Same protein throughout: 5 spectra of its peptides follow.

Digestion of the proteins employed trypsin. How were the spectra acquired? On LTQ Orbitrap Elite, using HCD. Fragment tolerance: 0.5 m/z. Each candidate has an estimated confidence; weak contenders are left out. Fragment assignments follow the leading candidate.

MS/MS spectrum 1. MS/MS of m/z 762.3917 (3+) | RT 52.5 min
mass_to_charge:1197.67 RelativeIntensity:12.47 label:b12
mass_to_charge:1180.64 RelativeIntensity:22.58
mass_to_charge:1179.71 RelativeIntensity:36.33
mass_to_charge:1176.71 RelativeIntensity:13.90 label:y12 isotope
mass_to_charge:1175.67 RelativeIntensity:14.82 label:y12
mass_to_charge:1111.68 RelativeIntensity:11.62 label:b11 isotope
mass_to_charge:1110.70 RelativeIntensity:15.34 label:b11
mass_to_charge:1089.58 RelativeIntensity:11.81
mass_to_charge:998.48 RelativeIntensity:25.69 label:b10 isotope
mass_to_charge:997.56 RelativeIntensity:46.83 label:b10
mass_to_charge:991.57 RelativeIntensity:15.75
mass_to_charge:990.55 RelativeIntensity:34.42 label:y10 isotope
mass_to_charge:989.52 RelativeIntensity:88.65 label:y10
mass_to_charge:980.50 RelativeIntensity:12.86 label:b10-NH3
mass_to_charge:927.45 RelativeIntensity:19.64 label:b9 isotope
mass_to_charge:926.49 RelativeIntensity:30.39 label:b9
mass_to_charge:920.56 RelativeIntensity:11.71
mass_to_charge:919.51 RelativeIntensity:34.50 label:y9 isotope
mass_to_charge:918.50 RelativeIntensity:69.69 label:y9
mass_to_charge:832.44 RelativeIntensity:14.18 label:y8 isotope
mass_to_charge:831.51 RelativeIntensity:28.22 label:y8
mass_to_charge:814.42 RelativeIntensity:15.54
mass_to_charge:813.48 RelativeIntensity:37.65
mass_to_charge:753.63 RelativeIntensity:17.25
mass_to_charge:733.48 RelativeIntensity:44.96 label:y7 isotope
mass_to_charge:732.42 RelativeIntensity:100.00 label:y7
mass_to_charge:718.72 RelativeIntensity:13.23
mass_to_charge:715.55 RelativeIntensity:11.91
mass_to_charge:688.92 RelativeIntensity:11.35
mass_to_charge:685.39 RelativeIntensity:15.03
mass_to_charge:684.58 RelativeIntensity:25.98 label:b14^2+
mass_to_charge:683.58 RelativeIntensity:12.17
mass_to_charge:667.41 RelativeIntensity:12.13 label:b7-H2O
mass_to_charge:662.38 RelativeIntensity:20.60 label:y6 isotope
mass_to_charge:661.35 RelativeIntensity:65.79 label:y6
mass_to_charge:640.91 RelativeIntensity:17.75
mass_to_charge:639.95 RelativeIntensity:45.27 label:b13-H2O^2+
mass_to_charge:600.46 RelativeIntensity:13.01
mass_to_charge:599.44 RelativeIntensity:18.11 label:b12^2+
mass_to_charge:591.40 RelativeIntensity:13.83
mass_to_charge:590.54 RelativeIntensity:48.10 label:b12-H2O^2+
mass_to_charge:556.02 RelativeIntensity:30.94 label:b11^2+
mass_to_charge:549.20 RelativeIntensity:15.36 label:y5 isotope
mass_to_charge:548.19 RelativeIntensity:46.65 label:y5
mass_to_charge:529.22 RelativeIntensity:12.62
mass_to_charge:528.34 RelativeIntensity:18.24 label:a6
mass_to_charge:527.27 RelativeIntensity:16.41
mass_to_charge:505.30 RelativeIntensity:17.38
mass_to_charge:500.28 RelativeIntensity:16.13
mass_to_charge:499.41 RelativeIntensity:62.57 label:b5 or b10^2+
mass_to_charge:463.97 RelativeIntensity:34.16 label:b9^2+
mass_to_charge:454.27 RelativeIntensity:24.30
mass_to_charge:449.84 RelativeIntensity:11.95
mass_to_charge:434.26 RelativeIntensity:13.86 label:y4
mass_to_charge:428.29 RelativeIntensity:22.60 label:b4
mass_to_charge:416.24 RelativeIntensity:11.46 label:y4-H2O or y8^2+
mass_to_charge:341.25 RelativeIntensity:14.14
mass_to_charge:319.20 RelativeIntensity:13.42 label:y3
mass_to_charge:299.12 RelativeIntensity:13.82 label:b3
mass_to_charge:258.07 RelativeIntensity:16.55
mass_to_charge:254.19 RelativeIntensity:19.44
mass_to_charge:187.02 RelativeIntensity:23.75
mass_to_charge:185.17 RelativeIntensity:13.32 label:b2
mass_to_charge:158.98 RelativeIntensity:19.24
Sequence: LANEAGEQIALSVASVALNDDGK (prob. 0.99)

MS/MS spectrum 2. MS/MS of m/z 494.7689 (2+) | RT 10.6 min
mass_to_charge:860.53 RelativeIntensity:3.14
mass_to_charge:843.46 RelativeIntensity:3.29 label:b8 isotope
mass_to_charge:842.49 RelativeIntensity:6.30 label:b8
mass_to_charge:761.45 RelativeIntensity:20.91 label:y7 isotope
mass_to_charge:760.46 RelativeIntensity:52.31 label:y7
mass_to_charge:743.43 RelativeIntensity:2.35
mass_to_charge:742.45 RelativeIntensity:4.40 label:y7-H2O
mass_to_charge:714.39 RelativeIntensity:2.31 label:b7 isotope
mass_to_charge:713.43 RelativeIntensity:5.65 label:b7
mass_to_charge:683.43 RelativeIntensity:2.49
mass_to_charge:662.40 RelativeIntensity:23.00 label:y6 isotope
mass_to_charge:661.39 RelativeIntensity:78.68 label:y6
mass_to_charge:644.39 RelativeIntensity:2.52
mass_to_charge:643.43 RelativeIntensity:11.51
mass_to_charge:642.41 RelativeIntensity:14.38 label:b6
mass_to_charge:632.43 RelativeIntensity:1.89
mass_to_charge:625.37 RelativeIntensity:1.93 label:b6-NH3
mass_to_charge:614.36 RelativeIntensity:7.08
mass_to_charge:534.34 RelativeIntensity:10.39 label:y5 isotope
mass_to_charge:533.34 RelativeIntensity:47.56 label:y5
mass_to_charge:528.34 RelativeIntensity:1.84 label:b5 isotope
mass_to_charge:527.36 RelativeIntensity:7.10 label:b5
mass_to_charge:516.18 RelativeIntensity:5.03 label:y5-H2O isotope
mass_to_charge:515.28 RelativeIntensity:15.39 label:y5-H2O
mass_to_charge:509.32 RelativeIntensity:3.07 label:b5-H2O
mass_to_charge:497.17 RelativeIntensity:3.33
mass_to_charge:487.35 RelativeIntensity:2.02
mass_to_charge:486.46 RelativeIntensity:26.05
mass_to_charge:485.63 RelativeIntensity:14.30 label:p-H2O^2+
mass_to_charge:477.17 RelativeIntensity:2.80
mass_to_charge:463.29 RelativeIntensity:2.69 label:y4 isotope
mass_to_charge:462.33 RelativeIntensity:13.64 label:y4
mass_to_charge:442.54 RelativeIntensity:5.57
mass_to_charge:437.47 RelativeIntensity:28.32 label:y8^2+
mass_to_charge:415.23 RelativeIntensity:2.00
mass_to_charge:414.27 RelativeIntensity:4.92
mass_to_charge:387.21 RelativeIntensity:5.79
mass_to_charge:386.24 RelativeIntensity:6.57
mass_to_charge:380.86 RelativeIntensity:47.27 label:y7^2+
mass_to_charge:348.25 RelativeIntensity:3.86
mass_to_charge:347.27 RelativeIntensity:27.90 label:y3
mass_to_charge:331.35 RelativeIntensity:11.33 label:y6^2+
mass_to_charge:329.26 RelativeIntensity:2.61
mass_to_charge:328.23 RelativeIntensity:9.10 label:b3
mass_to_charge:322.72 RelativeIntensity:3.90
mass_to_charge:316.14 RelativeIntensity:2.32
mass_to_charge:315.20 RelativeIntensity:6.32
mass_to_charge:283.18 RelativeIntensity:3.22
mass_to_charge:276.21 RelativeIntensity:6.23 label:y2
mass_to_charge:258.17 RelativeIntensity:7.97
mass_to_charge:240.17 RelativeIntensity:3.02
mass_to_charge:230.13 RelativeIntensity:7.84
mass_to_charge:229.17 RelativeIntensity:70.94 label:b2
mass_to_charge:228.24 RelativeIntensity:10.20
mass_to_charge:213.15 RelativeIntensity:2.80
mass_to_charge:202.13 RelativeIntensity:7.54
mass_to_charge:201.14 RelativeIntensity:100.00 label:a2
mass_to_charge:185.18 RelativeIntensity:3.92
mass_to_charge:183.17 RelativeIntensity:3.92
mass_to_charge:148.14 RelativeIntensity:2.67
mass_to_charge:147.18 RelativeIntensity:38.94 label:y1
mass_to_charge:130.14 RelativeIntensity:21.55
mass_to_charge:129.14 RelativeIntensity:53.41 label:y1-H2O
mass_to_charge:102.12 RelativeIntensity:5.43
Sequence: DLVKADAEK (prob. 0.99)

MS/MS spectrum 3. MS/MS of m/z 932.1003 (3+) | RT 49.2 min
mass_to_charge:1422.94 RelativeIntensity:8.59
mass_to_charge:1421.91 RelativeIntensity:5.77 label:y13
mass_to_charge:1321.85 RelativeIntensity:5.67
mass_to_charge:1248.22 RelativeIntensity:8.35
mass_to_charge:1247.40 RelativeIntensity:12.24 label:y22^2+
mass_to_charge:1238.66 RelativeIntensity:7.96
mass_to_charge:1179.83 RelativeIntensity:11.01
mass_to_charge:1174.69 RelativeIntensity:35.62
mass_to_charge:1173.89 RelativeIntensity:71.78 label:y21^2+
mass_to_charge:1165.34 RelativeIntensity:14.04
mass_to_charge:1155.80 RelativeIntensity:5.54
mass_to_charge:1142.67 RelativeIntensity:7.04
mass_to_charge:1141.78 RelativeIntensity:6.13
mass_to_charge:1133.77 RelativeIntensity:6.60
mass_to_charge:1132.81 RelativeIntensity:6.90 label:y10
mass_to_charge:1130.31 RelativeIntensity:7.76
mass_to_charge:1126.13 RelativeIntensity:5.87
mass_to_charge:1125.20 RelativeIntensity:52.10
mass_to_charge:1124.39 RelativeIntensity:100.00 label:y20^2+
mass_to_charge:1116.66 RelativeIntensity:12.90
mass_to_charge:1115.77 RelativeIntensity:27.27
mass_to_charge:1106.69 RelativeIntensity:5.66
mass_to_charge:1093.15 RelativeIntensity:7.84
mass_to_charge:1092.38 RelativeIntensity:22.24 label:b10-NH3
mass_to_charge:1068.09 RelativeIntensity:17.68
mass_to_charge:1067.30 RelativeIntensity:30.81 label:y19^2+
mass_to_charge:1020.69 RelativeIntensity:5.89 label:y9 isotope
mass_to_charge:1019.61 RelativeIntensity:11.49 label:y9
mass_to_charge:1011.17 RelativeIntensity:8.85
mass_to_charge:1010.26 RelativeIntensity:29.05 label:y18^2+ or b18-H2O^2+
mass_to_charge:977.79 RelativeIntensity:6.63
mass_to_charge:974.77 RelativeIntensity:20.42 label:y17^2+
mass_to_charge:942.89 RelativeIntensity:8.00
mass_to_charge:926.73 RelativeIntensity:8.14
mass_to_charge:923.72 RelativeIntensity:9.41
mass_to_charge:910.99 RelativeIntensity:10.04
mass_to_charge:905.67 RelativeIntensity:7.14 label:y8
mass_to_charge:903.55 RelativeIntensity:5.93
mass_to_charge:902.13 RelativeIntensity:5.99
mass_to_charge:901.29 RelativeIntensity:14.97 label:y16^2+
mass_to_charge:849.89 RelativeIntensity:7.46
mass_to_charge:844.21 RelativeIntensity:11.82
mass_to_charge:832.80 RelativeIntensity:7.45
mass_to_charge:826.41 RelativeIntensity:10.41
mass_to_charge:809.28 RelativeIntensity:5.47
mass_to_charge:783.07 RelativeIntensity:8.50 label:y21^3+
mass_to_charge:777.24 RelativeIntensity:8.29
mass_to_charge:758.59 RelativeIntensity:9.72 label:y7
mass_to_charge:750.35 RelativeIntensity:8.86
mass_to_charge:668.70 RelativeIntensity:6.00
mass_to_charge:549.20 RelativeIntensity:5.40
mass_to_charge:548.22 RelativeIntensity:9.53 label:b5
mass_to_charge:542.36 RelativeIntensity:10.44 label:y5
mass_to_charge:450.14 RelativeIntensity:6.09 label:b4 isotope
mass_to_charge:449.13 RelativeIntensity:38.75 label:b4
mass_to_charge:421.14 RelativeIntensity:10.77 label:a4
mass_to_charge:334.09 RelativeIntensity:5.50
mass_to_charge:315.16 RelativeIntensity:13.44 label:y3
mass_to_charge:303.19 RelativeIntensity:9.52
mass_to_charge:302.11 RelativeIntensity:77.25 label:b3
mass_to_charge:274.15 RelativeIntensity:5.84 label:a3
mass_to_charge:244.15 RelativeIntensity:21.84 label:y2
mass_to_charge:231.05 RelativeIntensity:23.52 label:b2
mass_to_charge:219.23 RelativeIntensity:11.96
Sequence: DDAFVNNAM(ox)DTYTSTLNFTDKVAPK (prob. 0.99)

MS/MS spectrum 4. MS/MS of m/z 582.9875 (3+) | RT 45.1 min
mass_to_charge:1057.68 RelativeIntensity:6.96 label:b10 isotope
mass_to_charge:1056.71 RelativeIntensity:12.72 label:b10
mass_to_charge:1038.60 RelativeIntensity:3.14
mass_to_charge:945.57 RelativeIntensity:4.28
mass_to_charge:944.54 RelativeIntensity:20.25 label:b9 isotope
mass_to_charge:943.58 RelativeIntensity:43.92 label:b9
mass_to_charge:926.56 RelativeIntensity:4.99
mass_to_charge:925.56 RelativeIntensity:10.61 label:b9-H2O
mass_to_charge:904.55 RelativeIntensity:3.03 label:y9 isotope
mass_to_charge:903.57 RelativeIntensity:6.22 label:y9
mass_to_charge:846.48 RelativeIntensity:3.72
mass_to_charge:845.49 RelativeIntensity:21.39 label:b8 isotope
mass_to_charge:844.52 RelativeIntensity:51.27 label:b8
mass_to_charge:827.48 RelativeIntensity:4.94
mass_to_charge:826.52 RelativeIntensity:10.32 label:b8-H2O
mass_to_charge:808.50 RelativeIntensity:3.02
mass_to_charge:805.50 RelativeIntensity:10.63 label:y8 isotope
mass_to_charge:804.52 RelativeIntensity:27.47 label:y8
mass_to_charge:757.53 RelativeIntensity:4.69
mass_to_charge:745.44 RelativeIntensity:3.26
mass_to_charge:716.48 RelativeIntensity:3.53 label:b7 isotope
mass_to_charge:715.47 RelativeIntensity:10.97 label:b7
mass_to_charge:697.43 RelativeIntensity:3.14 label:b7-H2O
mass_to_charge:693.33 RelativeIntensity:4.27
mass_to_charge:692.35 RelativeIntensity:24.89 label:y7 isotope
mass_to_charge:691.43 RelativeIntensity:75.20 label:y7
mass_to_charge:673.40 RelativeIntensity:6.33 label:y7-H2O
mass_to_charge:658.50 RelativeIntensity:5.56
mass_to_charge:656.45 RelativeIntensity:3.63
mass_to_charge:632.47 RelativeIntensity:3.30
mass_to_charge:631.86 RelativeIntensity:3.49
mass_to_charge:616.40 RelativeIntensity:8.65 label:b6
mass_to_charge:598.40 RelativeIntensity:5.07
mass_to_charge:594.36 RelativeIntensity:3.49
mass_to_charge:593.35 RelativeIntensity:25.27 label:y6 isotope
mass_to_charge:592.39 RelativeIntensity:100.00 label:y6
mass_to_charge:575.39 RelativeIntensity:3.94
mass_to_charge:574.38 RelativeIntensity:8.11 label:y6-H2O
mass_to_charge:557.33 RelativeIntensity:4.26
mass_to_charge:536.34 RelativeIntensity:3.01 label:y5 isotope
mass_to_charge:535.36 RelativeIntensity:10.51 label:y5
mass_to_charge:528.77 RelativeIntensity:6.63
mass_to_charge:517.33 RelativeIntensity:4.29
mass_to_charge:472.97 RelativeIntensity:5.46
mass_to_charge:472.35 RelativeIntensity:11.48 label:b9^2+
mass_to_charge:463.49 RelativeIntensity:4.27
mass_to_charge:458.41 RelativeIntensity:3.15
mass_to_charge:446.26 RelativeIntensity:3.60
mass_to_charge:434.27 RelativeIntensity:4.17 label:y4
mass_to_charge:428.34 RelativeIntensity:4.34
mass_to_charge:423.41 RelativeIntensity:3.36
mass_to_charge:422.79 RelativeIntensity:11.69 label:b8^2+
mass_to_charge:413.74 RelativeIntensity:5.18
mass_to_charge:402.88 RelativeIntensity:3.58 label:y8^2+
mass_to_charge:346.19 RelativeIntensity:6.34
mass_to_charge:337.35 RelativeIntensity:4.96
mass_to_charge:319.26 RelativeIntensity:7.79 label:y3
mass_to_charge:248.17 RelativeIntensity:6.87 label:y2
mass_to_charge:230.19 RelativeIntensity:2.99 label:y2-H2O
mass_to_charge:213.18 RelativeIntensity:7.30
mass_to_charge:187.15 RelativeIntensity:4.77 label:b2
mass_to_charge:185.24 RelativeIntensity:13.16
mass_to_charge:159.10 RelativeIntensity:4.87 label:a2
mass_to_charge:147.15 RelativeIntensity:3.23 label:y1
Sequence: DATKTVVEVLVGTDATK (prob. 0.99)

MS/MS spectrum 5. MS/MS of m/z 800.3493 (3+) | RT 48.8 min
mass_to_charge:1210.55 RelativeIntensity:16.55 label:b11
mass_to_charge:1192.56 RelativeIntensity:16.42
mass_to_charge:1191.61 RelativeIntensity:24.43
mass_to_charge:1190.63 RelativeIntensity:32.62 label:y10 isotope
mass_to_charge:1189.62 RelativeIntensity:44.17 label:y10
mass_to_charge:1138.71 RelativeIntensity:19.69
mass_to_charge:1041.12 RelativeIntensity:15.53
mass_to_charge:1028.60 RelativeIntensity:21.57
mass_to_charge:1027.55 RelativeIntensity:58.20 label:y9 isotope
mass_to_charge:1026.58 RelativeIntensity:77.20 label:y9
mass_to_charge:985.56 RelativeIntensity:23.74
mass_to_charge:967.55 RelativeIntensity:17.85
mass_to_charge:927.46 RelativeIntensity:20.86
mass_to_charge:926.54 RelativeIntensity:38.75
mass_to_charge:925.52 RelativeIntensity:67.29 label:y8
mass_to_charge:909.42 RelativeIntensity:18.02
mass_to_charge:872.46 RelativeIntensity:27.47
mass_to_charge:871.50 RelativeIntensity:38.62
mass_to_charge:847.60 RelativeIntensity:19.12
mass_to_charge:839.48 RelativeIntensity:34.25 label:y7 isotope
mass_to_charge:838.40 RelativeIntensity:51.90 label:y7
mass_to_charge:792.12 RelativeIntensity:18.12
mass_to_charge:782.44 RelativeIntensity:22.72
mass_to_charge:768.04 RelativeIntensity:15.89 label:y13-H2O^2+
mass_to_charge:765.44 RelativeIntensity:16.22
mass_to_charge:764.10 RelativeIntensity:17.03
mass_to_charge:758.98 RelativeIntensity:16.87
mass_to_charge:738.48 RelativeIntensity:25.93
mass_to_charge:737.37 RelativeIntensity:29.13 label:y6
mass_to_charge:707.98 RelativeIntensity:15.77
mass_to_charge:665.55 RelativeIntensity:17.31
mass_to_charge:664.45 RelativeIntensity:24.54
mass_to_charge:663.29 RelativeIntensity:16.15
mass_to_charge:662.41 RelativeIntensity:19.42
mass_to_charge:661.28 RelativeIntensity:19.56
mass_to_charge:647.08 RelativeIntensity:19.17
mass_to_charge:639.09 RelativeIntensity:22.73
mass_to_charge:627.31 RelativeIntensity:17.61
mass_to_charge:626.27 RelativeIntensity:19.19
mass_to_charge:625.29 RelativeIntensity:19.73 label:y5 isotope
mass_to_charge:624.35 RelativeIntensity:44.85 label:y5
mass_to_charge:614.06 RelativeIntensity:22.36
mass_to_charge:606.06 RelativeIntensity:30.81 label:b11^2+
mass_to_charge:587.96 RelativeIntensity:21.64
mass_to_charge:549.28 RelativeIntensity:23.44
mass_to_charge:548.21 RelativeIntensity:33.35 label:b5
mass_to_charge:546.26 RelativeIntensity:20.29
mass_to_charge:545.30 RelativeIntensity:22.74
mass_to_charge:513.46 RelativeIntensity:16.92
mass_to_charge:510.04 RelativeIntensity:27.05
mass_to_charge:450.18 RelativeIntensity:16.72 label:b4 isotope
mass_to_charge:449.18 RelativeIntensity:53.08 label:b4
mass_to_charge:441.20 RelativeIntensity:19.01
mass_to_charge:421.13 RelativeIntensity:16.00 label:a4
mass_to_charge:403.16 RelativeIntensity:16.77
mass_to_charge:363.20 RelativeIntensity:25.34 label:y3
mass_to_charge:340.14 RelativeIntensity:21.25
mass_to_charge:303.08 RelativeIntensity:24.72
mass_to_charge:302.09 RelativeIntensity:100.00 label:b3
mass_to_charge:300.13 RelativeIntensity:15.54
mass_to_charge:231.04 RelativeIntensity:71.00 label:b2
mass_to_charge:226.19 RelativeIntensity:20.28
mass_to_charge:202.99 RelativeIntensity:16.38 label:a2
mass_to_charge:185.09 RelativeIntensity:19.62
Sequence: DDAFVNNAM(ox)DTYTSTLNFTDK (prob. 0.99)

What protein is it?
SLH domain-containing protein (Ccel_3398, B8I1Q1, Ruminiclostridium cellulolyticum).

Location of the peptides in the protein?
DATKTVVEVLVGTDATK (196-212), DLVKADAEK (248-256), DDAFVNNAMDTYTSTLNFTDK (626-646), DDAFVNNAMDTYTSTLNFTDKVAPK (626-650), LANEAGEQIALSVASVALNDDGK (800-822).

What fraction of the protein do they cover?
Out of 974 residues, 74; that is 8%.